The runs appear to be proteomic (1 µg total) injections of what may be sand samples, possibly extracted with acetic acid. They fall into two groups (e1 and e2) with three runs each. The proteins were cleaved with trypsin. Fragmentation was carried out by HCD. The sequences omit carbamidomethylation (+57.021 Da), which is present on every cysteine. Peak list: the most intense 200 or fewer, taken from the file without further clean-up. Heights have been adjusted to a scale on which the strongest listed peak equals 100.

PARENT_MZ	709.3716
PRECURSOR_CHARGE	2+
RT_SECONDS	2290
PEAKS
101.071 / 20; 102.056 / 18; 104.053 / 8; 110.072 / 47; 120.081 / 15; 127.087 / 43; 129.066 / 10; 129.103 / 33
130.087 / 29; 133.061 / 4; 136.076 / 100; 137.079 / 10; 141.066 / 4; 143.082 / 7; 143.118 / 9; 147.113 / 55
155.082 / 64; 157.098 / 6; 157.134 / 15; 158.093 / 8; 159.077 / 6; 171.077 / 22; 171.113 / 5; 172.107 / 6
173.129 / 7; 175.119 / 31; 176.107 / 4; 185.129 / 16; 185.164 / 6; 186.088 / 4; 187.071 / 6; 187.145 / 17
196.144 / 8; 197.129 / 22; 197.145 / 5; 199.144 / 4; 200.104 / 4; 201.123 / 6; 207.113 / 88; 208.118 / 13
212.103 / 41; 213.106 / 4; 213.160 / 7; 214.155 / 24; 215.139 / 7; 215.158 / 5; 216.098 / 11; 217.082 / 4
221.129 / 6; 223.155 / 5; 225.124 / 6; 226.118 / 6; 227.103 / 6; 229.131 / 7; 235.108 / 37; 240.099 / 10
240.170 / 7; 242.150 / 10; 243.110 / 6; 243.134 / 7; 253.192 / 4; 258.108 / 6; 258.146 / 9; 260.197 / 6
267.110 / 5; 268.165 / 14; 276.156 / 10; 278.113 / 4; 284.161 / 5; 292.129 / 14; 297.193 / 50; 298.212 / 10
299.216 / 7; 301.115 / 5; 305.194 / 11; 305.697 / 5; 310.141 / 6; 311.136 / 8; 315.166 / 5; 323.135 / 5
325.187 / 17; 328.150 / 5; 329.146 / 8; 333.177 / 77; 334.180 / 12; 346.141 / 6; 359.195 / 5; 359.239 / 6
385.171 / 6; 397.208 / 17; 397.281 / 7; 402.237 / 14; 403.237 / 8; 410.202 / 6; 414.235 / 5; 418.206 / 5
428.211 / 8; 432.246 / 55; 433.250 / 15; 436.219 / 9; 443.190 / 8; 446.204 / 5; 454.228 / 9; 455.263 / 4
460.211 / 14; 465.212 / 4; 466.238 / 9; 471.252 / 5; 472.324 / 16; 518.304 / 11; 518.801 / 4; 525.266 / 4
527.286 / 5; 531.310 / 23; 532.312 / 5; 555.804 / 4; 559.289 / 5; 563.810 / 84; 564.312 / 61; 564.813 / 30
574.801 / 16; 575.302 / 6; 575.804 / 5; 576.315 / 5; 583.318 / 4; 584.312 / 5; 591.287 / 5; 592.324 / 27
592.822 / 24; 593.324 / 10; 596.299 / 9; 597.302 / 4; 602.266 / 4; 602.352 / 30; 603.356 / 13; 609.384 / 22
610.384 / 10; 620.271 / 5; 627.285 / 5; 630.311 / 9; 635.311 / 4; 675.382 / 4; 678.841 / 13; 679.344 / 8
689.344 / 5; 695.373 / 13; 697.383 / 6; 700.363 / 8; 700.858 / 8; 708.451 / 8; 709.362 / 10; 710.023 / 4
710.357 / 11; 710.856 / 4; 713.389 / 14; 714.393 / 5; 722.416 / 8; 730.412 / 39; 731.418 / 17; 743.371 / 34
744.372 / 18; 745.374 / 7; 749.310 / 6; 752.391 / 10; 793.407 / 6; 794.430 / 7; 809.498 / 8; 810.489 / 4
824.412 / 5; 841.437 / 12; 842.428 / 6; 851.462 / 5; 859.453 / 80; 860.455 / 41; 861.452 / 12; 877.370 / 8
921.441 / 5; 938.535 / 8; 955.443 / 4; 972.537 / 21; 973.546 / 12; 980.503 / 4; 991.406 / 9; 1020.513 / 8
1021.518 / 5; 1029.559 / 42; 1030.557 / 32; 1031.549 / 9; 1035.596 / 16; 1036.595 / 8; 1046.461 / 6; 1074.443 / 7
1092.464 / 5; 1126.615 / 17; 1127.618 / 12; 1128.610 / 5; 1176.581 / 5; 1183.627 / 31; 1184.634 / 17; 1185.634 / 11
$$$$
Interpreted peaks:
136.076 Y immonium
207.113 a2
563.810 y11²⁺
859.453 y8
333.177 y3
155.082 GP internal
564.312 y11²⁺+i
432.246 y4
147.113 y1
127.087 GP-CO internal
1029.559 y10
212.103 GPG internal
860.455 y8+i
730.412 y7
235.108 b2
129.103 y1-H2O
1030.557 y10+i
1183.627 y12
564.813 y11²⁺+2i
602.352 y6
130.087 y1-NH3
592.324 y12²⁺
592.822 y12²⁺+i
531.310 y5
972.537 y9
101.071 Q immonium
102.056 E immonium
1184.634 y12+i
731.418 y7+i
1126.615 y11
325.187 GPGL internal
397.208 PGLE internal
433.250 y4+i
268.165 PGL internal
713.389 y7-NH3
292.129 b3
208.118 a2+i
603.356 y6+i
1127.618 y11+i
973.546 y9+i
334.180 y3+i
841.437 y8-H2O
861.452 y8+2i
1185.634 y12+2i
276.156 y2
137.079 Y immonium+i
593.324 y12²⁺+2i
240.099 EQ-H2O internal
258.146 y2-H2O
143.118 GL-CO internal
700.858 precursor-NH3²⁺
311.136 EQA-H2O internal
700.363 precursor-H2O²⁺
329.146 EQA internal
215.139 LE-CO internal
243.134 LE internal
842.428 y8-NH3
258.108 EQ internal
172.107 QA-CO internal
225.124 LE-H2O internal
157.098 VG internal
187.071 GE internal
159.077 GE-CO internal
171.113 GL internal
714.393 y7-NH3+i
446.204 b5
532.312 y5+i
414.235 y4-H2O
559.289 b6
315.166 y3-H2O
200.104 QA internal
525.266 PGLEQ internal
583.318 y12-H2O²⁺
213.106 GPG internal+i
199.144 VV internal
Possible peptides: {"AYGPGLEQAVVGEK": "99%"}
Modified residues: none
Calculated monoisotopic mass: 1416.7249 Da
Intensity explained: 60%
Backbone bonds with an ion: 12 of 13